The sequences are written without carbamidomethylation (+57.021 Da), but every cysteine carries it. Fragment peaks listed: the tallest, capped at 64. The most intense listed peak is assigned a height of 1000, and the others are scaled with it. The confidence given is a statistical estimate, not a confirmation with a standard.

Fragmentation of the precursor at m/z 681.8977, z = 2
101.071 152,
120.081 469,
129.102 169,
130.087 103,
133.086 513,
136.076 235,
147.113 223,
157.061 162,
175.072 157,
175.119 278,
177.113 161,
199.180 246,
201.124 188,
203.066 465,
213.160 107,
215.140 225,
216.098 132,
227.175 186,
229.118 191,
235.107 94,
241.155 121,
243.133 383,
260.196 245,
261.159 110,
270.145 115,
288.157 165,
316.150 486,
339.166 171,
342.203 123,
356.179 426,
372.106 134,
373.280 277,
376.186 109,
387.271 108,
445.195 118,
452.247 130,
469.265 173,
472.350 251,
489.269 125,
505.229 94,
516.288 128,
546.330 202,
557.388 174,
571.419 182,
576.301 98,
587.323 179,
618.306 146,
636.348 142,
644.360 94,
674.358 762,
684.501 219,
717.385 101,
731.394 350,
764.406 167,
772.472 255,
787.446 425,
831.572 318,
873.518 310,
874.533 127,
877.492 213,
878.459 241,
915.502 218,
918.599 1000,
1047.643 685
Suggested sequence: SDLESFLVVILK, 99%
Precursor error: +0.2 ppm
Explained intensity: 37%
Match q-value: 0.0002
Measured neutral mass: 1361.781 Da
Order taken from the database: S1-D2
Peak annotations: 147.113 y1 | 260.196 y2 | 373.280 y3 | 472.350 y4 | 571.419 y5 | 684.501 y6 | 831.572 y7 | 918.599 y8 | 1047.643 y9 | 203.066 b2 | 316.150 b3 | 445.195 b4 | 129.102 y1-H2O | 130.087 y1-NH3 | 175.072 a2 | 288.157 a3 | 120.081 F immonium

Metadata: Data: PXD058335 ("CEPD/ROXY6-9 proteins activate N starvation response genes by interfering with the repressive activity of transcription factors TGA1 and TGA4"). The biological material was derived from Arabidopsis thaliana. Conditions of this sample: strain: Col-0; material: root; treatment: biotin 150 µM, 1 h; extract: streptavidin pull-down of biotinylated proteins. For digestion, trypsin was used. Data acquired on Q Exactive HF. Peaks come from MaxQuant's processed lists, in which most multiply charged fragments are given as 1+.